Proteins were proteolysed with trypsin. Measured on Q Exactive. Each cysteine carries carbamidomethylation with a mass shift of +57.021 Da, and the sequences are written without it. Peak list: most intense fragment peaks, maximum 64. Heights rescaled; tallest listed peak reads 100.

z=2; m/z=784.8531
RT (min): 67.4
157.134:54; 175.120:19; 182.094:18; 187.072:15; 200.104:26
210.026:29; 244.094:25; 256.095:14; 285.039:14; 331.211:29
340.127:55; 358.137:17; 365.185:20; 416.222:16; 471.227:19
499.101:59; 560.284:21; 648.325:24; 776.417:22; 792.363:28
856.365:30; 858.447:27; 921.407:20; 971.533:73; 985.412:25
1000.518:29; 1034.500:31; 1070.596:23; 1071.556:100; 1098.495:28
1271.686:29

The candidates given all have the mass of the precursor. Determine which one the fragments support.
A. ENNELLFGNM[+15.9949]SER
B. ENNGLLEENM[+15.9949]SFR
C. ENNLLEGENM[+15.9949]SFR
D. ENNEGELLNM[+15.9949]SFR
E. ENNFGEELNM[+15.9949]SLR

C, that is, ENNLLEGENM[+15.9949]SFR. Compare the matched b and y ions: 4 for A, 3 for B, 7 for C, 3 for D and 3 for E.

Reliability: 0.99
Peak assignments:
175.120: y1
244.094: b2
340.127: b3-H2O
358.137: b3
471.227: b4
792.363: y7-CH4SO
856.365: y7
921.407: y8-CH4SO
985.412: y8
1034.500: y9-CH4SO
1098.495: y9